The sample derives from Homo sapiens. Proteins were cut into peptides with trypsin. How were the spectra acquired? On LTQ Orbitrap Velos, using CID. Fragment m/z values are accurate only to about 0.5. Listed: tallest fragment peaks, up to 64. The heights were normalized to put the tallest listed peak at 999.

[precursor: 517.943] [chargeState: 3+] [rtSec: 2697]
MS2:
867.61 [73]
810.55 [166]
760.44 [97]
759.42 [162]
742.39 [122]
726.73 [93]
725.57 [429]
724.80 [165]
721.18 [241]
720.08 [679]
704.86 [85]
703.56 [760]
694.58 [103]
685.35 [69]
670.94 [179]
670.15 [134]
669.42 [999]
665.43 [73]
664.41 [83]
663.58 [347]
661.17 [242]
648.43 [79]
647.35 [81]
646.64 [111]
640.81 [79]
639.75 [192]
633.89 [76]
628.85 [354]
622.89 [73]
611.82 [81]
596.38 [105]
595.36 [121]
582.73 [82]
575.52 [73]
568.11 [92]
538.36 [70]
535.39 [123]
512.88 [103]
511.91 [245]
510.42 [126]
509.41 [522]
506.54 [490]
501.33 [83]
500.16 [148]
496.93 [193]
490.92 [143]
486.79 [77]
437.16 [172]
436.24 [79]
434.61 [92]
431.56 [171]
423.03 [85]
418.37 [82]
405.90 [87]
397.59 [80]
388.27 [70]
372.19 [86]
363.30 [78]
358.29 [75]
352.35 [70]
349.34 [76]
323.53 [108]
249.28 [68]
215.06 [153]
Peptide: LTDKNLGFQM(+15.99)LQK
Match probability: 0.99
Lower-ranked matches: none
Mods: oxidation on M10
Molecular formula: C68H114N18O21S
Calculated mass: 1550.8127 Da
Backbone bonds with an ion: 11 of 12
Source protein: SURP and G-patch domain-containing protein 2 (SUGP2, Q8IX01)
Protein's organism: Homo sapiens
Order not fixed by the main ion series: K4-N5
Fragment ions: [(669.42, "y(11)^2"), (703.56, "b(12)^2"), (720.08, "y(12)^2"), (509.41, "b(9)^2"), (663.58, "y(5)"), (639.75, "b(11)^2"), (810.55, "y(6)"), (215.06, "b(2)"), (490.92, "y(8)^2"), (535.39, "y(4)"), (742.39, "b(7)"), (694.58, "b(12)-18^2"), (434.61, "y(7)^2"), (405.90, "y(6)^2"), (372.19, "b(7)^2"), (664.41, "y(5) M+1"), (611.82, "y(10)^2"), (867.61, "y(7)"), (388.27, "y(3)"), (685.35, "b(6)")]